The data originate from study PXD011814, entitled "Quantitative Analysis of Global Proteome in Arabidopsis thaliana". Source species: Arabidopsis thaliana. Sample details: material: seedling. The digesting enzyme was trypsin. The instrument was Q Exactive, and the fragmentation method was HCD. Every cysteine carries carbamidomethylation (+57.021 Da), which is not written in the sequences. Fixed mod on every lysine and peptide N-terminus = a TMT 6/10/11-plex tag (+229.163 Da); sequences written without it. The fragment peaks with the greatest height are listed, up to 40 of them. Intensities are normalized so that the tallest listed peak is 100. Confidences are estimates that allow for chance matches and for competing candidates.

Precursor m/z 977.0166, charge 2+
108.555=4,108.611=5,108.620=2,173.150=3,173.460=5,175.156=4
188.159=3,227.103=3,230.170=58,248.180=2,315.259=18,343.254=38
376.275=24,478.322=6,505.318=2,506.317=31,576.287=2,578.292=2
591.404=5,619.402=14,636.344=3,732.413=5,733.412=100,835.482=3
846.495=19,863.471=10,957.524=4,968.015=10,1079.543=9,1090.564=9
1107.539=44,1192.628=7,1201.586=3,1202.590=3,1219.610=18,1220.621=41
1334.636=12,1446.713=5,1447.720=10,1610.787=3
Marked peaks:
PE internal: 227.103
tag ion: 230.170
a1: 315.259
b1: 343.254
y1: 376.275
a2: 478.322
b2: 506.317
a3: 591.404
b3: 619.402
y4: 733.412
y5: 846.495
b5: 863.471
y6-18: 957.524
p-18(2+): 968.015
a7: 1079.543
y7: 1090.564
b7: 1107.539
a8: 1192.628
y8-18: 1201.586
y8-18+i: 1202.590
y8: 1219.610
b8: 1220.621
y9: 1334.636
b10: 1446.713
y10: 1447.720
y11: 1610.787
Possible peptides: {"LYLDEDELPEMK": "99%"}
Mods: only the fixed ones
Elemental formula: C82[13C]8H143N15[15N]2O28S
Precursor mass error: -1.6 ppm
Share of listed intensity explained: 92%
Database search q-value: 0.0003
Precursor neutral mass: 1952.019 Da
Stretches of unproven order: D6-E7, P9-E10